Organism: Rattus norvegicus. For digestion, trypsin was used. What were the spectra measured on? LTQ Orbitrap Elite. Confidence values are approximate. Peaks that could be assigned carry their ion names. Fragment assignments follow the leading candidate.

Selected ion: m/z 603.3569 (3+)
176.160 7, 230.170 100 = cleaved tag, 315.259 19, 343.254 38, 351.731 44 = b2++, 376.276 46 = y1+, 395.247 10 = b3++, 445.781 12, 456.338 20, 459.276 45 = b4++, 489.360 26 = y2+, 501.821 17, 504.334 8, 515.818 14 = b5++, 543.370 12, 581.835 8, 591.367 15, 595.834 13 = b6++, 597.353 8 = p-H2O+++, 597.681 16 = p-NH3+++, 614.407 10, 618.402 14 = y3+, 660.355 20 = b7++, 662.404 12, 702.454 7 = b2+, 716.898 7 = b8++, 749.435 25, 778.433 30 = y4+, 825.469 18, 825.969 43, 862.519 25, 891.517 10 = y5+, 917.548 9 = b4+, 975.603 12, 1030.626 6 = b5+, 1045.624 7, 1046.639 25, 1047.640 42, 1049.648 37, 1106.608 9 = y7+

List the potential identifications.
#1 [+229.1629]-K[+229.1629]DSQIC[+57.0215]ELK[+229.1629], secure, 99%

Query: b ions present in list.
b2, b3, b4, b5, b6, b7 and b8.

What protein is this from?
Mesencephalic astrocyte-derived neurotrophic factor (Manf, P0C5H9), residues 109 to 117 (shared; other genes: 1).

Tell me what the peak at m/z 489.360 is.
Identity of m/z 489.360: y2+ - the last 2 residues (LK), charge 1+.

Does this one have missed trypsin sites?
The peptide has 1, after K1.